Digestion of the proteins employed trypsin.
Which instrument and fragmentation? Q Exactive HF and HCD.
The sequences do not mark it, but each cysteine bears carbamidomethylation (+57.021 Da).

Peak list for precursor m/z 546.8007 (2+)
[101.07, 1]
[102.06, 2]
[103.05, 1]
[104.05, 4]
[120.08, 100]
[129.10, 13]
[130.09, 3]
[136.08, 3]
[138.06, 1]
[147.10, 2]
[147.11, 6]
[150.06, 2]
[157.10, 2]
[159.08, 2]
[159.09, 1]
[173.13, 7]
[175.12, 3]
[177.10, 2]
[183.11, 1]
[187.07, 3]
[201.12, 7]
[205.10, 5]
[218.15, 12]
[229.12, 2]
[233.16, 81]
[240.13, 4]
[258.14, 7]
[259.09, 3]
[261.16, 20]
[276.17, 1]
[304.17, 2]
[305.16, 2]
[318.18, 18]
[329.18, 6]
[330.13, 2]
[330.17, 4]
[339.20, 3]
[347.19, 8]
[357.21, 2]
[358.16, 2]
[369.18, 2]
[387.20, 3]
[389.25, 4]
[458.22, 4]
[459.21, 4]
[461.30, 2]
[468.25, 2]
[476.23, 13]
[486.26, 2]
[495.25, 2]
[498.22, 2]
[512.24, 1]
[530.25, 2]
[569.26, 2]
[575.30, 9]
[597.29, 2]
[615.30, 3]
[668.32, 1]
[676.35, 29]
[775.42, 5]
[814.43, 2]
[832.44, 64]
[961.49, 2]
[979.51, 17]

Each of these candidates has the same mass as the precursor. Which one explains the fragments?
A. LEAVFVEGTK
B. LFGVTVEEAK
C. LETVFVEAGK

The answer is LFGVTVEEAK, option B. A count of matched b and y ions gives 2 for A, 11 for B and 2 for C.

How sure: 99%
Peak identities: 120.08 [immonium F]; 233.16 [a2]; 832.44 [y8]; 676.35 [y6]; 261.16 [b2]; 318.18 [b3]; 979.51 [y9]; 476.23 [y4]; 129.10 [y1-H2O]; 218.15 [y2]; 575.30 [y5]; 347.19 [y3]; 201.12 [y2-NH3]; 258.14 [internal GVT]; 329.18 [y3-H2O]; 147.11 [y1]; 775.42 [y7]; 205.10 [internal FG]; 459.21 [y4-NH3]; 458.22 [y4-H2O]; 240.13 [internal GVT-H2O]; 330.17 [y3-NH3]; 259.09 [internal EE]; 130.09 [y1-NH3]; 330.13 [internal EEA]; 961.49 [y9-H2O]; 229.12 [internal VE]; 814.43 [y8-H2O]; 177.10 [internal FG-CO]; 357.21 [internal GVTV]; 157.10 [internal GV]; 358.16 [internal VEE]; 304.17 [internal FGV]; 102.06 [immonium E]